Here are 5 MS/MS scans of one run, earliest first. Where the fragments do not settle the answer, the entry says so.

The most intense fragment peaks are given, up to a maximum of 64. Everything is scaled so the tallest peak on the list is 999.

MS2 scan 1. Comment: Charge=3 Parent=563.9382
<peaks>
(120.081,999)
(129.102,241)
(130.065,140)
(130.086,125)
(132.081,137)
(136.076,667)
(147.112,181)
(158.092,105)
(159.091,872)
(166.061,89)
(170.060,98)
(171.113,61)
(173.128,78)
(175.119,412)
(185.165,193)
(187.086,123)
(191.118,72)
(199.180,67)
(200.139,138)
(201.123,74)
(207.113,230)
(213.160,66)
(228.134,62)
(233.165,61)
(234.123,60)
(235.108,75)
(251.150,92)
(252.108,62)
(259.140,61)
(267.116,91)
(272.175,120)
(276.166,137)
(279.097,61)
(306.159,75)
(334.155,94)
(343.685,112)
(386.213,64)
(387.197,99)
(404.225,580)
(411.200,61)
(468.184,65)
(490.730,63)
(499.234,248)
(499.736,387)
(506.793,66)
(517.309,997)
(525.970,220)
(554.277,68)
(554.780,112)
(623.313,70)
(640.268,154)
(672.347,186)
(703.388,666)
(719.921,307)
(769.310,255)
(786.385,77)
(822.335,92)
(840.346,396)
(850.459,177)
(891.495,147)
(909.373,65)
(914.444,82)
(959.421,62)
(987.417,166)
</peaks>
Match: ATTHNDEAFWIQTR [99%]
Precursor error: +1.2 ppm
Order taken from the database: A1-H4, N5-D6
Matched peaks:
<peaks>
(120.081,999) "imm. F"
(129.102,241) "none"
(130.065,140) "none"
(130.086,125) "none"
(132.081,137) "none"
(136.076,667) "none"
(147.112,181) "none"
(158.092,105) "y1-NH3"
(159.091,872) "imm. W"
(166.061,89) "none"
(170.060,98) "none"
(171.113,61) "none"
(173.128,78) "none"
(175.119,412) "y1"
(185.165,193) "none"
(187.086,123) "none"
(191.118,72) "none"
(199.180,67) "none"
(200.139,138) "none"
(201.123,74) "none"
(207.113,230) "none"
(213.160,66) "none"
(228.134,62) "none"
(233.165,61) "none"
(234.123,60) "none"
(235.108,75) "none"
(251.150,92) "none"
(252.108,62) "int HN"
(259.140,61) "y2-NH3"
(267.116,91) "none"
(272.175,120) "none"
(276.166,137) "y2"
(279.097,61) "none"
(306.159,75) "int FW-CO"
(334.155,94) "int FW"
(343.685,112) "y5-NH3^2"
(386.213,64) "y3-H2O"
(387.197,99) "y3-NH3"
(404.225,580) "y3"
(411.200,61) "b4"
(468.184,65) "int THND"
(490.730,63) "none"
(499.234,248) "none"
(499.736,387) "none"
(506.793,66) "none"
(517.309,997) "y4"
(525.970,220) "none"
(554.277,68) "none"
(554.780,112) "none"
(623.313,70) "none"
(640.268,154) "b6"
(672.347,186) "none"
(703.388,666) "y5"
(719.921,307) "none"
(769.310,255) "b7"
(786.385,77) "none"
(822.335,92) "b8-H2O"
(840.346,396) "b8"
(850.459,177) "y6"
(891.495,147) "none"
(909.373,65) "none"
(914.444,82) "none"
(959.421,62) "a9"
(987.417,166) "b9"
</peaks>

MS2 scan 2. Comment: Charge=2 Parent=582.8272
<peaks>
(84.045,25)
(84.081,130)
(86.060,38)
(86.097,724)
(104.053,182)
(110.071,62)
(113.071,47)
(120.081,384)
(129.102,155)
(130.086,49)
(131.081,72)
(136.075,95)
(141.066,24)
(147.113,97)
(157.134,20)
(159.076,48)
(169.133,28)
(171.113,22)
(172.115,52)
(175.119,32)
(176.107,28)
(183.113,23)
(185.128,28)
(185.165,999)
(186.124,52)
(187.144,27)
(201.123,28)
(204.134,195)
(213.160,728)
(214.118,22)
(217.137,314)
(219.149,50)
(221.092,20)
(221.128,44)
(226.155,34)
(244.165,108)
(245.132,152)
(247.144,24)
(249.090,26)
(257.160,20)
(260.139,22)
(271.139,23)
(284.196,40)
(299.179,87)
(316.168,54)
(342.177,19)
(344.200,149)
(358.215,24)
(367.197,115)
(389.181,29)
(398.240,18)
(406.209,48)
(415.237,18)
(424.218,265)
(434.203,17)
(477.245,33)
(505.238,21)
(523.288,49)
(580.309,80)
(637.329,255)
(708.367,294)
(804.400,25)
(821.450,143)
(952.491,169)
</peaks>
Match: VIMLAGGVGYGK [99%]
Precursor error: +2.2 ppm
Order taken from the database: V1-I2
Matched peaks:
<peaks>
(84.045,25) "none"
(84.081,130) "imm. K-NH3"
(86.060,38) "none"
(86.097,724) "imm. L/I"
(104.053,182) "imm. M"
(110.071,62) "none"
(113.071,47) "none"
(120.081,384) "none"
(129.102,155) "y1-H2O"
(130.086,49) "y1-NH3"
(131.081,72) "none"
(136.075,95) "imm. Y"
(141.066,24) "none"
(147.113,97) "y1"
(157.134,20) "int LA-CO"
(159.076,48) "none"
(169.133,28) "none"
(171.113,22) "none"
(172.115,52) "none"
(175.119,32) "none"
(176.107,28) "none"
(183.113,23) "none"
(185.128,28) "int LA"
(185.165,999) "a2"
(186.124,52) "y2-H2O"
(187.144,27) "none"
(201.123,28) "none"
(204.134,195) "y2"
(213.160,728) "b2"
(214.118,22) "int GGV"
(217.137,314) "int IM-CO"
(219.149,50) "none"
(221.092,20) "int GY"
(221.128,44) "none"
(226.155,34) "none"
(244.165,108) "none"
(245.132,152) "int IM"
(247.144,24) "none"
(249.090,26) "none"
(257.160,20) "none"
(260.139,22) "none"
(271.139,23) "int GGVG"
(284.196,40) "none"
(299.179,87) "none"
(316.168,54) "int MLA"
(342.177,19) "none"
(344.200,149) "b3"
(358.215,24) "int IML"
(367.197,115) "y3"
(389.181,29) "none"
(398.240,18) "none"
(406.209,48) "y4-H2O"
(415.237,18) "none"
(424.218,265) "y4"
(434.203,17) "none"
(477.245,33) "none"
(505.238,21) "none"
(523.288,49) "y5"
(580.309,80) "y6"
(637.329,255) "y7"
(708.367,294) "y8"
(804.400,25) "none"
(821.450,143) "y9"
(952.491,169) "y10"
</peaks>

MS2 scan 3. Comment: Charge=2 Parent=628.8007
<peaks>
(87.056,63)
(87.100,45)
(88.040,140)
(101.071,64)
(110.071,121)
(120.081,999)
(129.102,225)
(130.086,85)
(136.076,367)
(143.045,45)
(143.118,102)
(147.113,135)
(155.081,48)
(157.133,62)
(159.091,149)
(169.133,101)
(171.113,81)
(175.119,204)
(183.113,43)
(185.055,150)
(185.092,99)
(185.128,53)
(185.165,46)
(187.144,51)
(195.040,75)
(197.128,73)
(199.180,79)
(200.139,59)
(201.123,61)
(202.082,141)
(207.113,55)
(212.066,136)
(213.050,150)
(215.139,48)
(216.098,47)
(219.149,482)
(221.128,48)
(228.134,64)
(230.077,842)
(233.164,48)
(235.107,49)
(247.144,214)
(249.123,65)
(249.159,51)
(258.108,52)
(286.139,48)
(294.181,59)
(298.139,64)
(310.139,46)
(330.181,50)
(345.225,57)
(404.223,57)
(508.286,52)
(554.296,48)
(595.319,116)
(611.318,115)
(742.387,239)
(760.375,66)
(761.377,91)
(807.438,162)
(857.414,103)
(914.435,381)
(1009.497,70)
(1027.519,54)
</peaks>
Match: DNIGDFSYGIR [99%]
Precursor error: +2.8 ppm
Order taken from the database: D1-N2, G9-I10
Matched peaks:
<peaks>
(87.056,63) "imm. N"
(87.100,45) "none"
(88.040,140) "a1"
(101.071,64) "none"
(110.071,121) "none"
(120.081,999) "imm. F"
(129.102,225) "none"
(130.086,85) "none"
(136.076,367) "imm. Y"
(143.045,45) "none"
(143.118,102) "int IG-CO"
(147.113,135) "none"
(155.081,48) "none"
(157.133,62) "none"
(159.091,149) "none"
(169.133,101) "none"
(171.113,81) "int IG"
(175.119,204) "y1"
(183.113,43) "none"
(185.055,150) "none"
(185.092,99) "none"
(185.128,53) "none"
(185.165,46) "none"
(187.144,51) "none"
(195.040,75) "none"
(197.128,73) "none"
(199.180,79) "none"
(200.139,59) "int NI-CO"
(201.123,61) "none"
(202.082,141) "a2"
(207.113,55) "int FS-CO"
(212.066,136) "b2-H2O"
(213.050,150) "b2-NH3"
(215.139,48) "none"
(216.098,47) "none"
(219.149,482) "none"
(221.128,48) "none"
(228.134,64) "int NI"
(230.077,842) "b2"
(233.164,48) "none"
(235.107,49) "int FS"
(247.144,214) "none"
(249.123,65) "none"
(249.159,51) "none"
(258.108,52) "none"
(286.139,48) "int IGD"
(294.181,59) "none"
(298.139,64) "none"
(310.139,46) "none"
(330.181,50) "none"
(345.225,57) "y3"
(404.223,57) "none"
(508.286,52) "y4"
(554.296,48) "none"
(595.319,116) "y5"
(611.318,115) "none"
(742.387,239) "y6"
(760.375,66) "none"
(761.377,91) "none"
(807.438,162) "none"
(857.414,103) "y7"
(914.435,381) "y8"
(1009.497,70) "none"
(1027.519,54) "y9"
</peaks>

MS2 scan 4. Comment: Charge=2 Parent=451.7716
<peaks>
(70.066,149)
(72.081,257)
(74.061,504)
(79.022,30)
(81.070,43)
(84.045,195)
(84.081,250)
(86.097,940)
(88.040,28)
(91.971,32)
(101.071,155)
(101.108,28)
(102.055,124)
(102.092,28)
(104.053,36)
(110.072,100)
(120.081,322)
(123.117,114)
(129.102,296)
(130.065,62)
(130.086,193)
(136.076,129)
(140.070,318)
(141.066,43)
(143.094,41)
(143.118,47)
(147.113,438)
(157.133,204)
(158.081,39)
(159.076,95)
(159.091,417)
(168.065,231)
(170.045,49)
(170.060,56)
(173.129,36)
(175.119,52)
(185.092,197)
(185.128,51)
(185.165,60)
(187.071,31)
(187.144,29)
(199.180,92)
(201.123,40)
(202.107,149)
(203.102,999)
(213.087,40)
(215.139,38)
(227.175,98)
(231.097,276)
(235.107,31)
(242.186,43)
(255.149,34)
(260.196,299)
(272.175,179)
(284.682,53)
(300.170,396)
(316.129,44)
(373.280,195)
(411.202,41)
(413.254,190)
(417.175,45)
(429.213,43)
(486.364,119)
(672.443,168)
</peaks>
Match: TEWLIIK [50%]; TEWLLLK [50%]
Matched peaks, assuming the first:
<peaks>
(70.066,149) "none"
(72.081,257) "none"
(74.061,504) "a1"
(79.022,30) "none"
(81.070,43) "none"
(84.045,195) "imm. E-H2O"
(84.081,250) "imm. K-NH3"
(86.097,940) "imm. L/I"
(88.040,28) "none"
(91.971,32) "none"
(101.071,155) "none"
(101.108,28) "imm. K"
(102.055,124) "imm. E"
(102.092,28) "none"
(104.053,36) "none"
(110.072,100) "none"
(120.081,322) "none"
(123.117,114) "none"
(129.102,296) "y1-H2O"
(130.065,62) "none"
(130.086,193) "y1-NH3"
(136.076,129) "none"
(140.070,318) "none"
(141.066,43) "none"
(143.094,41) "none"
(143.118,47) "none"
(147.113,438) "y1"
(157.133,204) "none"
(158.081,39) "none"
(159.076,95) "none"
(159.091,417) "imm. W"
(168.065,231) "none"
(170.045,49) "none"
(170.060,56) "none"
(173.129,36) "none"
(175.119,52) "none"
(185.092,197) "none"
(185.128,51) "none"
(185.165,60) "none"
(187.071,31) "none"
(187.144,29) "none"
(199.180,92) "int LI-CO"
(201.123,40) "none"
(202.107,149) "none"
(203.102,999) "a2"
(213.087,40) "b2-H2O"
(215.139,38) "none"
(227.175,98) "int LI"
(231.097,276) "b2"
(235.107,31) "none"
(242.186,43) "y2-H2O"
(255.149,34) "none"
(260.196,299) "y2"
(272.175,179) "int WL-CO"
(284.682,53) "none"
(300.170,396) "int WL"
(316.129,44) "int EW"
(373.280,195) "y3"
(411.202,41) "int EWL-H2O"
(413.254,190) "int WLI"
(417.175,45) "b3"
(429.213,43) "int EWL"
(486.364,119) "y4"
(672.443,168) "y5"
</peaks>

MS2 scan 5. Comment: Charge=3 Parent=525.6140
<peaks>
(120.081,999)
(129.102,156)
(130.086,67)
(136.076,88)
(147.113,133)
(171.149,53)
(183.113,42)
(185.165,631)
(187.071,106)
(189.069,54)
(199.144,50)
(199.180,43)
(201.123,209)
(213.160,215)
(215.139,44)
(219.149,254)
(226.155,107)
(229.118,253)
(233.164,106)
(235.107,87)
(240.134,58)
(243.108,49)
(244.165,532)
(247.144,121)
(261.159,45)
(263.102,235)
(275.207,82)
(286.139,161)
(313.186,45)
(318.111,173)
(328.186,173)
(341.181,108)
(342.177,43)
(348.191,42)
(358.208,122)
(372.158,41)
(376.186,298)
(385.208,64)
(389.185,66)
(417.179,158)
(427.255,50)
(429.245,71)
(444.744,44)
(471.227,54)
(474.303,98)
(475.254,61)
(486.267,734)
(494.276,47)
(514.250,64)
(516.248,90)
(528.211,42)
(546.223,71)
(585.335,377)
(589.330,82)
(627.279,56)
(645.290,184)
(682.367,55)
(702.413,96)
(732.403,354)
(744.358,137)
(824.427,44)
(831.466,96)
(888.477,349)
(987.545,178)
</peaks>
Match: MGEVVEVVFVGANPK [99%]
Precursor error: +1.7 ppm
Order taken from the database: M1-G2
Matched peaks:
<peaks>
(120.081,999) "imm. F"
(129.102,156) "y1-H2O"
(130.086,67) "y1-NH3"
(136.076,88) "none"
(147.113,133) "y1"
(171.149,53) "int VV-CO"
(183.113,42) "none"
(185.165,631) "none"
(187.071,106) "int GE"
(189.069,54) "b2"
(199.144,50) "int VV"
(199.180,43) "none"
(201.123,209) "int EV-CO"
(213.160,215) "none"
(215.139,44) "none"
(219.149,254) "int VF-CO"
(226.155,107) "y2-H2O"
(229.118,253) "int EV"
(233.164,106) "none"
(235.107,87) "none"
(240.134,58) "none"
(243.108,49) "int GAN"
(244.165,532) "y2"
(247.144,121) "int VF"
(261.159,45) "none"
(263.102,235) "none"
(275.207,82) "none"
(286.139,161) "int GEV"
(313.186,45) "none"
(318.111,173) "b3"
(328.186,173) "int EVV"
(341.181,108) "y3-NH3"
(342.177,43) "int VGAN"
(348.191,42) "none"
(358.208,122) "y3"
(372.158,41) "none"
(376.186,298) "none"
(385.208,64) "int GEVV"
(389.185,66) "a4"
(417.179,158) "b4"
(427.255,50) "int VVEV"
(429.245,71) "y4"
(444.744,44) "none"
(471.227,54) "none"
(474.303,98) "none"
(475.254,61) "int EVVF"
(486.267,734) "y5"
(494.276,47) "none"
(514.250,64) "none"
(516.248,90) "b5"
(528.211,42) "none"
(546.223,71) "none"
(585.335,377) "y6"
(589.330,82) "none"
(627.279,56) "b6-H2O"
(645.290,184) "b6"
(682.367,55) "none"
(702.413,96) "none"
(732.403,354) "y7"
(744.358,137) "b7"
(824.427,44) "none"
(831.466,96) "y8"
(888.477,349) "none"
(987.545,178) "none"
</peaks>

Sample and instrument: Cleavage enzyme: trypsin. Fragmentation: HCD; instrument: Q Exactive.